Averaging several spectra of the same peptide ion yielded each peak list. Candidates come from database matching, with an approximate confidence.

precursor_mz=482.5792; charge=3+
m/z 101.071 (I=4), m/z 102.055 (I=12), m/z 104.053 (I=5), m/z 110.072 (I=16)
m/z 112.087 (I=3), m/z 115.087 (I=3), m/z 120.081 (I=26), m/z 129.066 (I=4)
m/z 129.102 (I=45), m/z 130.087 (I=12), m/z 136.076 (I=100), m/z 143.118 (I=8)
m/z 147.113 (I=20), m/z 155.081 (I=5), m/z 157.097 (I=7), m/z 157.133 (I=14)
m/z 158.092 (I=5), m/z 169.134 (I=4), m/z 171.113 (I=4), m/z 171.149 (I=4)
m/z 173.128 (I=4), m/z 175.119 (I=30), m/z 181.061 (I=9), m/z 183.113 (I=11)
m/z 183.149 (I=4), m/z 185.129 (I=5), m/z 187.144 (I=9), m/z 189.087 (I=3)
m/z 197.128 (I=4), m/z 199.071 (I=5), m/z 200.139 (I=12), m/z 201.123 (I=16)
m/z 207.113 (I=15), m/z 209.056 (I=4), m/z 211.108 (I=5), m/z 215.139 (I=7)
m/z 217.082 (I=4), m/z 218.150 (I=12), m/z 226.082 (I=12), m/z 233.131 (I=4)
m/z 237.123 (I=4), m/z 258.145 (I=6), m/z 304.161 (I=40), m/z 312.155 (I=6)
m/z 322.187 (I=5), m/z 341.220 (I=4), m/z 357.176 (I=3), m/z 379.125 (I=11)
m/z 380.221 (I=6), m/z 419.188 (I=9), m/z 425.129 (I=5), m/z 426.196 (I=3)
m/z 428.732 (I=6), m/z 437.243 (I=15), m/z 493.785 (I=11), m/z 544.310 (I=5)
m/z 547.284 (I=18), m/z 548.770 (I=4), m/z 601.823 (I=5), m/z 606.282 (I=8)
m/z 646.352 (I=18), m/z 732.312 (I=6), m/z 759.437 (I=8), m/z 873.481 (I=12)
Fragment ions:
102.055 a(1)
112.087 immonium R-NH3
158.092 y(1)-NH3
175.119 y(1)
226.082 b(2)-H2O
304.161 y(2)
341.220 internal-INL
380.221 y(6)++
419.188 y(3)
428.732 y(7)-NH3++
437.243 y(7)++
493.785 y(8)++
544.310 y(9)++
547.284 y(4)
601.823 y(10)++
646.352 y(5)
759.437 y(6)
873.481 y(7)
Candidate sequences: {"ENDTINLVKDER": "very strong"}
Calculated mass: 1444.7158 Da
Share of listed intensity explained: 31%
Protein: Transcriptional regulatory protein YpdB (ypdB, P0AE39)
Organism: Escherichia coli

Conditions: Sample origin: Escherichia coli. Fragmentation by HCD.